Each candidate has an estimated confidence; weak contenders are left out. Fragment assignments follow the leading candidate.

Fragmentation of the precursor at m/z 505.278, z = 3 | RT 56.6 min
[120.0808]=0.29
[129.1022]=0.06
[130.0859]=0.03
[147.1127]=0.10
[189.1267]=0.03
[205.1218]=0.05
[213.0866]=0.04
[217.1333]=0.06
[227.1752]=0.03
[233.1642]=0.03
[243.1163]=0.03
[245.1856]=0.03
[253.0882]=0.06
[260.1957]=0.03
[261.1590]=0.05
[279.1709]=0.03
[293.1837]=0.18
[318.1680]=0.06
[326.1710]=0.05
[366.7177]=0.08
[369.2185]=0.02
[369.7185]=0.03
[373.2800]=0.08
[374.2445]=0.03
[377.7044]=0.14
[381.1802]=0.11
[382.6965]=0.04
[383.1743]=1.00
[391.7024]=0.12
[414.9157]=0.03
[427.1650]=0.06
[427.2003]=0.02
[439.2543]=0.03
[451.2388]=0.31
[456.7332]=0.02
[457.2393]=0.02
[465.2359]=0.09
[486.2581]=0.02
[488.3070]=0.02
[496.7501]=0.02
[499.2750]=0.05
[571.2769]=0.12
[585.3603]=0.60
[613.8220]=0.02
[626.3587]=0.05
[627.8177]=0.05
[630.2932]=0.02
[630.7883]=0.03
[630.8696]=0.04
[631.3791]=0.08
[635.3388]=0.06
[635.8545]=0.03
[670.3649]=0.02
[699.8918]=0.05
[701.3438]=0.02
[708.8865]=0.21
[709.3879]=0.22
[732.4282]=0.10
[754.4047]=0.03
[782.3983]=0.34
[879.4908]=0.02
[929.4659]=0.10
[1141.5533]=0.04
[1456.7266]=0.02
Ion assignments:
120.0808  immonium F
129.1022  y1-H2O
130.0859  y1-NH3
147.1127  y1
213.0866  PD internal
217.1333  a2
227.1752  LL internal
260.1957  y2
293.1837  y5++
318.1680  b5++
326.1710  PDL internal
366.7177  y6++
373.2800  y3
382.6965  b6-H2O++
391.7024  b6++
439.2543  PDLL internal
465.2359  b7++
488.3070  y4
499.2750  precursor-H2O+++
571.2769  b9++
585.3603  y5
627.8177  b10++
708.8865  y11++
709.3879  y11++ iso1
732.4282  y6
754.4047  a6
782.3983  b6
879.4908  y7
929.4659  b7
1141.5533  b9
Proposed peptide: PFRFSFFPDLLK [99%]
Explained intensity: 56%
Bonds covered: 8 of 11
Residues whose order the peaks leave open: F2-S5

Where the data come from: Recorded for this sample: run type: standard. For these spectra the fragmentation method was HCD. Origin: chemical peptide synthesis.